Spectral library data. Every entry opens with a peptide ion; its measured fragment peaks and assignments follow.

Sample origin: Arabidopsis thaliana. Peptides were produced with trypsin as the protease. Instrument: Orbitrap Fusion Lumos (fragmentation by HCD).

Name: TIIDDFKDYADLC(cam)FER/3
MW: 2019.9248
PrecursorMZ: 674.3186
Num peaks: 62
110.072 11
120.081 10 imm(F)
129.103 20
133.044 1 imm(C(cam))
136.076 6 imm(Y)
142.123 4
143.118 3
169.134 1
175.120 9 y1
187.145 100 a2
201.124 4 internal-ID-CO
215.140 19 b2
226.120 1 y3 2+
229.119 4 internal-ID
235.084 1
235.109 3 internal-YA
252.110 4
276.171 5 internal-FK
284.172 1
304.164 3 y2
344.146 15 internal-IDD
350.134 1 internal-DYA
366.179 5
378.133 1 internal-DDF
391.201 3 internal-DFK
434.208 1 y3-NH3
451.229 6 y3
463.219 5 internal-YADL
465.249 3
478.230 1 internal-KDYA
506.229 3 internal-DDFK
594.238 2 y4-NH3
611.261 12 y4
613.257 1
621.258 3
658.801 6 y10 2+
665.288 1
665.780 1
666.289 1
716.325 2
724.347 20 y5
732.338 5 y11 2+
732.836 6 y11 2+ isotope
734.337 5
784.326 1
789.850 3 y12 2+
839.373 15 y6
847.361 5 y13 2+
847.867 6 y13 2+ isotope
897.405 1
903.907 10 y14 2+
910.411 17 y7
948.478 1 b8
1073.475 22 y8
1078.504 1
1083.472 3
1096.475 3
1171.488 1 y9-NH3
1188.504 39 y9
1210.521 2
1316.600 10 y10
1463.659 1 y11
Posterior probability: 0.99

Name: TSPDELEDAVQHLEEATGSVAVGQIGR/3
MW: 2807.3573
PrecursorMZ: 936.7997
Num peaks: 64
110.072 37 imm(H)
120.081 28
136.076 15
161.092 36 a2
175.120 17 y1
185.093 29 internal-SP
189.088 25 b2
213.088 83 internal-PD
232.141 19 y2
243.136 17 internal-EL
244.167 19
258.162 18
314.135 10
342.130 84 internal-PDE
358.164 18 internal-DEL
427.222 18
455.214 28 internal-PDEL
485.249 16
491.176 9
530.305 78 y5
567.763 19
584.258 23 internal-PDELE
629.375 55 y6
699.285 19 internal-PDELED
700.413 94 y7
753.336 10
753.850 18
770.501 19
793.393 20
799.479 36 y8
812.417 15 y16 2+
851.432 17
868.582 14
869.421 19
878.451 16
886.509 25 y9
922.425 22
943.533 100 y10
954.520 17
982.541 16
983.583 24
997.460 9
1044.579 85 y11
1083.556 18 y21 2+
1097.680 22
1101.603 15
1115.613 55 y12
1129.609 22
1134.504 9
1140.100 15 y22 2+
1165.567 10
1168.707 17
1244.287 16
1244.653 66 y13
1262.121 17 y24 2+
1262.607 30
1283.745 9
1310.661 18 y25 2+
1355.699 17 y14-H2O
1373.704 79 y14
1376.674 16
1441.765 31
1486.809 51 y15
1623.842 24 y16
Posterior probability: 0.99